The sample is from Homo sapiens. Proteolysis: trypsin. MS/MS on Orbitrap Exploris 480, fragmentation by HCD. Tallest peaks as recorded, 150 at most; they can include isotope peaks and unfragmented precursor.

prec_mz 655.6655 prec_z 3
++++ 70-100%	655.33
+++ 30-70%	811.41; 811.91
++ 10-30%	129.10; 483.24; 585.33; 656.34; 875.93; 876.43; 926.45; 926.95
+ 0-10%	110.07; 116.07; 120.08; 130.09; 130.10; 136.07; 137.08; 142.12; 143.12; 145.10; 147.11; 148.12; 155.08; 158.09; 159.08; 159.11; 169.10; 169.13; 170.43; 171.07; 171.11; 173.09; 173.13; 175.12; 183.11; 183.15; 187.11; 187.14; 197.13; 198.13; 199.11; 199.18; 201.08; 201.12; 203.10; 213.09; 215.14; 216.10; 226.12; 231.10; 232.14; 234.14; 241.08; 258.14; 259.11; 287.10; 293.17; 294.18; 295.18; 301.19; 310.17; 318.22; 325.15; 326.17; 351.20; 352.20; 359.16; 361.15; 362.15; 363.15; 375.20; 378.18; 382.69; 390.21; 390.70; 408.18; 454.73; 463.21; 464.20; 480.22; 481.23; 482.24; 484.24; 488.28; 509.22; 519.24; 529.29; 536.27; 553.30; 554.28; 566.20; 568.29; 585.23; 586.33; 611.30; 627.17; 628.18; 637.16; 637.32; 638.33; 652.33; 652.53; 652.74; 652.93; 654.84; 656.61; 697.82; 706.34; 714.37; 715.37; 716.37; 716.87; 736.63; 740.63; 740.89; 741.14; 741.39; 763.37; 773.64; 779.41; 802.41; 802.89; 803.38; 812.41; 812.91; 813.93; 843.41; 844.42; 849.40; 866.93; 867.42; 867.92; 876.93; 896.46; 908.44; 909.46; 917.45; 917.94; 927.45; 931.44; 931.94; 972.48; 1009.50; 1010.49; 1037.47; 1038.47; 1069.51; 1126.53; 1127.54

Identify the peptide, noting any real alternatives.
ITEPLREGPEEEPLAER - near certain, 99%

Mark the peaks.
y14++ 811.41; y14++ M+1 811.91; y16++ 926.45; y16++ M+1 926.95; y15++ 875.93; y15++ M+1 876.43; y5 585.33; b2-H2O 197.13; a2 187.14; y1 175.12; y15-H2O++ 866.93; y14++ M+2 812.41; y15-H2O++ M+1 867.42; y16++ M+2 927.45; y15++ M+2 876.93; b2 215.14; y5++ 293.17; y6 714.37; b3-H2O 326.17; y5 M+1 586.33; y7 843.41; y3 375.20; y10 1126.53; int(AE-CO) 173.09; int(TE-H2O) 213.09; y14-H2O++ 802.41; y4 488.28; y14-NH3++ M+1 803.38; y15-H2O++ M+2 867.92; int(TE-CO) 203.10; y16-H2O++ 917.45; y7 M+1 844.42; int(TE) 231.10; y9 1069.51; y16-NH3++ 917.94; y12++ 706.34; y1-NH3 158.09; int(GP) 155.08; b2-H2O M+1 198.13; y14-NH3++ 802.89; y6 M+1 715.37; int(AE) 201.08

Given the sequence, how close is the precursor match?
theoretical_mz=655.6690; error=-5.3 ppm.

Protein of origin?
Trinucleotide repeat-containing gene 18 protein (TNRC18, O15417), residues 1140 to 1156.

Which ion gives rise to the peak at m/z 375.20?
You are looking at y3 at m/z 375.20, which corresponds to the last 3 residues (AER), charge 1+.

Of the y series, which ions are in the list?
y1, y3, y4, y5, y6, y7, y9, y10, y12, y14, y15 and y16.